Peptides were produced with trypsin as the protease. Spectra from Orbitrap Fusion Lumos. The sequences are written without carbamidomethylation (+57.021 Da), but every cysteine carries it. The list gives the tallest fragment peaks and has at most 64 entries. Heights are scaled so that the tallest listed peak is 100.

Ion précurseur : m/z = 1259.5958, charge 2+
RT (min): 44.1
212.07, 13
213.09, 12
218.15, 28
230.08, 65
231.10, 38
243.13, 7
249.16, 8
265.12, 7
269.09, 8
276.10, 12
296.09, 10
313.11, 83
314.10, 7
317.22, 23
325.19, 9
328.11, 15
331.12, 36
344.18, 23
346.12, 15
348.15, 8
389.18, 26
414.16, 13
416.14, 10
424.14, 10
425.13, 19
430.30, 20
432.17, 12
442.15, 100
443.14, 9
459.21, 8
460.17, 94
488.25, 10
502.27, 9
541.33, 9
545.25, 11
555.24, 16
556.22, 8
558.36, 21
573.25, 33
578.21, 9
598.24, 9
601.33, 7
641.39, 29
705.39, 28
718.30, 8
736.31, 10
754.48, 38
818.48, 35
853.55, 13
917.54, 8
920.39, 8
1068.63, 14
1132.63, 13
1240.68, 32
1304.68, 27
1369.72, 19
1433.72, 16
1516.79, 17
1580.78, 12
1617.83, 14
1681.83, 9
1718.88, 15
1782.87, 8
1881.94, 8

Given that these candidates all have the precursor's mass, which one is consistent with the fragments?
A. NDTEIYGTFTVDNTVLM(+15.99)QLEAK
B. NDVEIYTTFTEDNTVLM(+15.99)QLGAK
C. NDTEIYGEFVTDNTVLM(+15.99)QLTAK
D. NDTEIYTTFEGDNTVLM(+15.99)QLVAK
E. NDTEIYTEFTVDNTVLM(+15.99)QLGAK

Choose D, NDTEIYTTFEGDNTVLM(+15.99)QLVAK.

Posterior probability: 99%
Annotation: b2-H2O = 212.07, int(TE-H2O) = 213.09, y2 = 218.15, b2 = 230.08, int(TE) = 231.10, int(EI) = 243.13, int(YT) = 265.12, int(M(+15.99)Q) = 276.10, b3-H2O = 313.11, b3-NH3 = 314.10, y3 = 317.22, int(DTE-H2O) = 328.11, b3 = 331.12, int(TEI) = 344.18, int(DTE) = 346.12, int(LM(+15.99)Q) = 389.18, int(EGDN) = 416.14, y4 = 430.30, a4 = 432.17, b4-H2O = 442.15, b4-NH3 = 443.14, int(DTEI) = 459.21, b4 = 460.17, int(VLM(+15.99)Q) = 488.25, int(LM(+15.99)QL) = 502.27, y5-NH3 = 541.33, a5 = 545.25, b5-H2O = 555.24, b5-NH3 = 556.22, y5 = 558.36, b5 = 573.25, y6-CH4SO = 641.39, y6 = 705.39, b6-H2O = 718.30, b6 = 736.31, y7-CH4SO = 754.48, y7 = 818.48, y8-CH4SO = 853.55, y8 = 917.54, b8-H2O = 920.39, y10-CH4SO = 1068.63, y10 = 1132.63, y12-CH4SO = 1240.68, y12 = 1304.68, y13-CH4SO = 1369.72, y13 = 1433.72, y14-CH4SO = 1516.79, y14 = 1580.78, y15-CH4SO = 1617.83, y15 = 1681.83, y16-CH4SO = 1718.88, y16 = 1782.87